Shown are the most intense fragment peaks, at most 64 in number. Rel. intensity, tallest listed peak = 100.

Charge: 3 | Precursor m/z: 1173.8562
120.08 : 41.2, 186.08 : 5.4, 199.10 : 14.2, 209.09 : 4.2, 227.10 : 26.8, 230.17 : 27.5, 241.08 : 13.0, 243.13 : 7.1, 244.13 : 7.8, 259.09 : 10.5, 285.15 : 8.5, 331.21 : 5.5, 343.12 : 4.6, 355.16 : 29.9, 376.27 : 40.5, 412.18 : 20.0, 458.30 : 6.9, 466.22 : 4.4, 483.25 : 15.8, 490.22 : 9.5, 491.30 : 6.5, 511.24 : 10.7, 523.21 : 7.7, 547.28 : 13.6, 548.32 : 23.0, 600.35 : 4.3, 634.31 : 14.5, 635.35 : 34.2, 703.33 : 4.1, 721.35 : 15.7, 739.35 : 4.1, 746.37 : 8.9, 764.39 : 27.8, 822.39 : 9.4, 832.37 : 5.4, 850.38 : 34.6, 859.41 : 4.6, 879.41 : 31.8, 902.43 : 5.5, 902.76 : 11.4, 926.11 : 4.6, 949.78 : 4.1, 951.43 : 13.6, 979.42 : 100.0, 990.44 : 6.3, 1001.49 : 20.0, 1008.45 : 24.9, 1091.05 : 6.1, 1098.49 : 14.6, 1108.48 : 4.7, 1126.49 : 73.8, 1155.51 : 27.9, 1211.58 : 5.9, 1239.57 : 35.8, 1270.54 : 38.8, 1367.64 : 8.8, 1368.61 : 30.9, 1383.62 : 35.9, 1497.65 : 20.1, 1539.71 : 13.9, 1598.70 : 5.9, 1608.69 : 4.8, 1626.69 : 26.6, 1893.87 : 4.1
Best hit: (+229.16)-TSESSEEFLEEEPEQGVIDFEDESGDK(+229.16)
Posterior probability: 99%
Also possible: -
Modified residues: a TMT 6/10/11-plex tag on the N-terminus and a TMT 6/10/11-plex tag on K27
Mass error: -14.8 ppm
Explained intensity: 88%
Source protein: Soluble lamin-associated protein of 75 kDa (Fam169a, Q5XG69)
Location: 373-399
Protein's organism: Mus musculus
Order not shown by the fragments: S2-E3, P13-Q15, G16-V17
Peak assignments:
imm F 120.08
int QG 186.08
int EP-28 199.10
int EP-18 209.09
int EP 227.10
intact tag 230.17
int EE-18 241.08
int LE 243.13
int EE 259.09
int QGV 285.15
b1 331.21
int PEQ 355.16
y1 376.27
int PEQG 412.18
y2 491.30
int PEQGV 511.24
b3 547.28
y3 548.32
b4 634.31
y4 635.35
b5-18 703.33
b5 721.35
y5-18 746.37
y5 764.39
a6 822.39
b6-18 832.37
b6 850.38
y6 879.41
a7 951.43
b7 979.42
y7-18 990.44
y7 1008.45
a8 1098.49
b8-18 1108.48
b8 1126.49
y8 1155.51
a9 1211.58
b9 1239.57
y9 1270.54
b10 1368.61
y10 1383.62
b11 1497.65
y12 1539.71
a12 1598.70
b12-18 1608.69
b12 1626.69
y15 1893.87

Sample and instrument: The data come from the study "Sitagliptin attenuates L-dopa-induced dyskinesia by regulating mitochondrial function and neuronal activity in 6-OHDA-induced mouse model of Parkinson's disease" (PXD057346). Source species: Mus musculus. The peptides result from digestion with trypsin. MS/MS on Orbitrap Exploris 240, fragmentation by HCD.